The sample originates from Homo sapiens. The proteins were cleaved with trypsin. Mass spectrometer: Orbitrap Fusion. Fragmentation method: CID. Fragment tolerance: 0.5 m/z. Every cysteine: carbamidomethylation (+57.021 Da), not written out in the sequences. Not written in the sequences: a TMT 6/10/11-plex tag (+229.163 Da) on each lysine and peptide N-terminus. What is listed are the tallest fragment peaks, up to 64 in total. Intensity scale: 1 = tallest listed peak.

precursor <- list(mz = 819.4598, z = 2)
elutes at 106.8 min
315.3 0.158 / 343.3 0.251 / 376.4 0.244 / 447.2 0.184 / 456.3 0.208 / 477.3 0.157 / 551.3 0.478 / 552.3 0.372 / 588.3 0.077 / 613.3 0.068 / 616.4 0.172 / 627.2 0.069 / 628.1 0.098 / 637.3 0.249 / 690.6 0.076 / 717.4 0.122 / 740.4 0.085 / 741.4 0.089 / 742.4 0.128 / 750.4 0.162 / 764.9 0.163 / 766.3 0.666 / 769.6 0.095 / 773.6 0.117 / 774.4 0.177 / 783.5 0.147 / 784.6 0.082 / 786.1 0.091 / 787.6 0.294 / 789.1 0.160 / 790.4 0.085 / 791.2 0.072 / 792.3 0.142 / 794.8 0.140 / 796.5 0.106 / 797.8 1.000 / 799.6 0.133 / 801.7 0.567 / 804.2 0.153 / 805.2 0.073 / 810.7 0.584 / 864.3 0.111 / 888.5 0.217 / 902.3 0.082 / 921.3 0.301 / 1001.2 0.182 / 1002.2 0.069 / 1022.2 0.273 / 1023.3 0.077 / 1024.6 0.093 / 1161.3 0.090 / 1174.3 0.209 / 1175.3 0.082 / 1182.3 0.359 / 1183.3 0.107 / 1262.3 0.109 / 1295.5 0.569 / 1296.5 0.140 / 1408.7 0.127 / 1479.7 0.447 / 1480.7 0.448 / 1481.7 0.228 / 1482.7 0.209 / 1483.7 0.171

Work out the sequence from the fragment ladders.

With m/z 819.4598 and charge 2+, the precursor has a neutral mass of 1636.905 Da.

In the y series, reading runs from the C-terminus and begins at water plus a proton (19.018):
y1 376.4: +357.4 = K(+229.16)
y2 477.3: +100.9 = T
y3 637.3: +160.0 = C(+57.02)
y4 750.4: +113.1 = L/I
y5 864.3: +113.9 = N
y6 921.3: +57.0 = G
y8 1182.3: +261.0 = tentatively C(+57.02) + T, or F + N, or M(+15.99) + N, order unknown
y9 1295.5: +113.2 = L/I
Gap from the last y ion to MH+: 342.4 = L/I with the terminal +229.16

b series read N-terminus first; origin at a proton (1.007):
b1 343.3: +342.3 = L/I with the terminal +229.16
b2 456.3: +113.0 = L/I
b3 616.4: +160.1 = C(+57.02)
b4 717.4: +101.0 = T
b5 774.4: +57.0 = G
b6 888.5: +114.1 = N

Result: ILCTGNLCTK, 1636.905 Da (calculated). Telling L from I takes more than these masses.

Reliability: high
Fragment ions:
a_1	315.3
b_1	343.3
y_1	376.4
b_2	456.3
y_2	477.3
a_3	588.3
b_3	616.4
y_3	637.3
b_4	717.4
y_4	750.4
b_5	774.4
precursor-18^2+	810.7
y_5	864.3
b_6	888.5
y_6	921.3
y_8	1182.3
y_8 M+1	1183.3
y_9	1295.5
y_9 M+1	1296.5